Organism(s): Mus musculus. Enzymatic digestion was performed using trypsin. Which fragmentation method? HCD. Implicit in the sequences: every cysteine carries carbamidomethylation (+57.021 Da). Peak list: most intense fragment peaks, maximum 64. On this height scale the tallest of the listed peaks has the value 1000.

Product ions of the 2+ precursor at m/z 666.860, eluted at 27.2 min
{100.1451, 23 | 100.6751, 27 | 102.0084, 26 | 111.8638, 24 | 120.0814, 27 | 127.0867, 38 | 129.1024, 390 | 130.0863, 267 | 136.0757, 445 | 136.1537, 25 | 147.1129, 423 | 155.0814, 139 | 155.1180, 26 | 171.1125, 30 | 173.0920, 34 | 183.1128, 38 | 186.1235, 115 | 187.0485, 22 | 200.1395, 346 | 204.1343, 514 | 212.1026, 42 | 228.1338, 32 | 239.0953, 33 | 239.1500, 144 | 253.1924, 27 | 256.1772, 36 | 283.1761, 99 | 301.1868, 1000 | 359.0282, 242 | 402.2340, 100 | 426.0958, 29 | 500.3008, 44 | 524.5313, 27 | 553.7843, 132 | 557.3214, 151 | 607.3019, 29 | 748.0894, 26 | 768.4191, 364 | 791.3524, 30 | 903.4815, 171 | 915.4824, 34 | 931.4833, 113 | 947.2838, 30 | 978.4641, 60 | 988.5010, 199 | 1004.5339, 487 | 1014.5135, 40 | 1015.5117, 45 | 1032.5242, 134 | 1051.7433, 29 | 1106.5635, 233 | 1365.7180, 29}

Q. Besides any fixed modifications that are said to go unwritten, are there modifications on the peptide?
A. Negative.

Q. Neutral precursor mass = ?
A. By the relation M = (m/z − 1.00728) × 2, M is 1331.705 Da.

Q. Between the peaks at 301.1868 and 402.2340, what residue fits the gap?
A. Gap 101.0472: threonine (T), residue mass 101.0477.

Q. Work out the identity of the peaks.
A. int(GP-CO) = 127.09; y1-H2O = 129.10; y1-NH3 = 130.09; Imm-Y = 136.08; y1 = 147.11; int(GP) = 155.08; y2-H2O = 186.12; y2 = 204.13; int(PN) = 212.10; b2-NH3 = 239.15; b2 = 256.18; y3-H2O = 283.18; y3 = 301.19; y4 = 402.23; b4 = 500.30; b5 = 557.32; b7 = 768.42; a8 = 903.48; b8 = 931.48; a9 = 1004.53; b9-H2O = 1014.51; b9-NH3 = 1015.51; b9 = 1032.52

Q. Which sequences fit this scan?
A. VRIMGPNYTPGK
Match probability: 0.99

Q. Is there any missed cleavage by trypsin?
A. n = 1; after R2.

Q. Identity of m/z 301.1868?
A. m/z 301.1868 = y3; the last 3 residues (PGK), charge 1+.

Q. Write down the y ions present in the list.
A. y1, y2, y3 and y4.